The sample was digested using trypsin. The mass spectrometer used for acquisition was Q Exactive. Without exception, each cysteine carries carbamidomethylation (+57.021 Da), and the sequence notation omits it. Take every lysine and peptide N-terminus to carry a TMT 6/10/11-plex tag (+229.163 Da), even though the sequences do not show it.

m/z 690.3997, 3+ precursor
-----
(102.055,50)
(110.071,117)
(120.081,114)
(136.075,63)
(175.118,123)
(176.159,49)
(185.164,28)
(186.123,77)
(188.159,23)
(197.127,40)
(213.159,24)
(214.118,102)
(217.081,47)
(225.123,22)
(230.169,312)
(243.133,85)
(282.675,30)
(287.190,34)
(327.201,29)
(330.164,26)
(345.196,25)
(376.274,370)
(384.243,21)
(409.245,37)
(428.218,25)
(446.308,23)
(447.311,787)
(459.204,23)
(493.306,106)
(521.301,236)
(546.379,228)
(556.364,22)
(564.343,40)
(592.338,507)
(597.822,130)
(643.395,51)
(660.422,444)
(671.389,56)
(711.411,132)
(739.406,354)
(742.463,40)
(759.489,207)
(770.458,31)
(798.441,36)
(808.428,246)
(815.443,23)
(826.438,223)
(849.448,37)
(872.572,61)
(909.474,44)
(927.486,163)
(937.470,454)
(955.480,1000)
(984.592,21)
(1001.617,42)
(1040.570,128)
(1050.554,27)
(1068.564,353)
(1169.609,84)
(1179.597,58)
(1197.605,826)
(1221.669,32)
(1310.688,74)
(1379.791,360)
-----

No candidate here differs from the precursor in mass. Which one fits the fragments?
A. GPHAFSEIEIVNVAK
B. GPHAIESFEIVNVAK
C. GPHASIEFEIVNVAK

Choice A (GPHAFSEIEIVNVAK).

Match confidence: very high, 99%
Fragment annotation:
102.055 immonium E
110.071 immonium H
120.081 immonium F
185.164 internal IV-CO
186.123 internal VN-CO
213.159 internal IV
214.118 internal VN
217.081 internal SE
225.123 internal EI-H2O
230.169 whole tag
243.133 internal EI
287.190 b1
327.201 internal IVN
330.164 internal SEI
376.274 y1
384.243 b2
447.311 y2
459.204 internal SEIE
493.306 a3
521.301 b3
546.379 y3
564.343 a4
592.338 b4
643.395 y4-NH3
660.422 y4
711.411 a5
739.406 b5
742.463 y5-NH3
759.489 y5
798.441 a6
808.428 b6-H2O
826.438 b6
872.572 y6
927.486 a7
937.470 b7-H2O
955.480 b7
984.592 y7-NH3
1001.617 y7
1040.570 a8
1050.554 b8-H2O
1068.564 b8
1169.609 a9
1179.597 b9-H2O
1197.605 b9
1310.688 b10